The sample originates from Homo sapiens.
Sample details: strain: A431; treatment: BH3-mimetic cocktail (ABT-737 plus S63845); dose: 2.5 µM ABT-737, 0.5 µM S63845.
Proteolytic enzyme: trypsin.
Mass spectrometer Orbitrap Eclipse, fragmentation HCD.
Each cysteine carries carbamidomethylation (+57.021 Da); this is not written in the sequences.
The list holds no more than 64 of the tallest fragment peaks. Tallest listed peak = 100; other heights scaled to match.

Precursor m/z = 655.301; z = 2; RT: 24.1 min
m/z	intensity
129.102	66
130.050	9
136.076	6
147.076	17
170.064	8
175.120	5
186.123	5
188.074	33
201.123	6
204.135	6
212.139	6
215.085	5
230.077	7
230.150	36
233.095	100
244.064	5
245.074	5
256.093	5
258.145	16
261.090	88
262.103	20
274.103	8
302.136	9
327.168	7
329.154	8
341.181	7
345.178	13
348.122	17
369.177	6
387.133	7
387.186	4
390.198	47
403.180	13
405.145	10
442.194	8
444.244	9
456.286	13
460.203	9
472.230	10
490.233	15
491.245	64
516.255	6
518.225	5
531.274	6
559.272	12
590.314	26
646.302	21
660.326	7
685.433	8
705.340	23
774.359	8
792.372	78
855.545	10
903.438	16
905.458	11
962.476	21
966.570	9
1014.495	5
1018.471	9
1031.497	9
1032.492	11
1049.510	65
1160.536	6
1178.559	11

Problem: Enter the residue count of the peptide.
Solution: 12 residues.

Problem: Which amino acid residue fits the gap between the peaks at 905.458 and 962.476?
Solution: Gap of 57.018 observed, consistent with residue mass 57.021 for glycine (G).

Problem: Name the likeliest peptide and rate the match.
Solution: MESGLSDVTKDQ
Assignment confidence: 99%

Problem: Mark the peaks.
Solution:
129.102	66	?
130.050	9	y1-NH3
136.076	6	?
147.076	17	y1
170.064	8	?
175.120	5	?
186.123	5	?
188.074	33	?
201.123	6	int LS
204.135	6	?
212.139	6	int TK-H2O
215.085	5	?
230.077	7	?
230.150	36	int TK
233.095	100	a2
244.064	5	?
245.074	5	y2-NH3
256.093	5	int ESG-H2O
258.145	16	int SGL
261.090	88	b2
262.103	20	y2
274.103	8	int ESG
302.136	9	int SDV
327.168	7	int TKD-H2O
329.154	8	?
341.181	7	?
345.178	13	int TKD
348.122	17	b3
369.177	6	?
387.133	7	b4-H2O
387.186	4	int ESGL
390.198	47	y3
403.180	13	int SDVT
405.145	10	b4
442.194	8	?
444.244	9	int DVTK
456.286	13	?
460.203	9	?
472.230	10	?
490.233	15	a5
491.245	64	y4
516.255	6	y10-H2O(2+)
518.225	5	b5
531.274	6	?
559.272	12	?
590.314	26	y5
646.302	21	?
660.326	7	?
685.433	8	?
705.340	23	y6
774.359	8	y7-H2O
792.372	78	y7
855.545	10	?
903.438	16	?
905.458	11	y8
962.476	21	y9
966.570	9	?
1014.495	5	?
1018.471	9	?
1031.497	9	y10-H2O
1032.492	11	y10-NH3
1049.510	65	y10
1160.536	6	y11-H2O
1178.559	11	y11

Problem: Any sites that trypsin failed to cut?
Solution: 1, located after K10.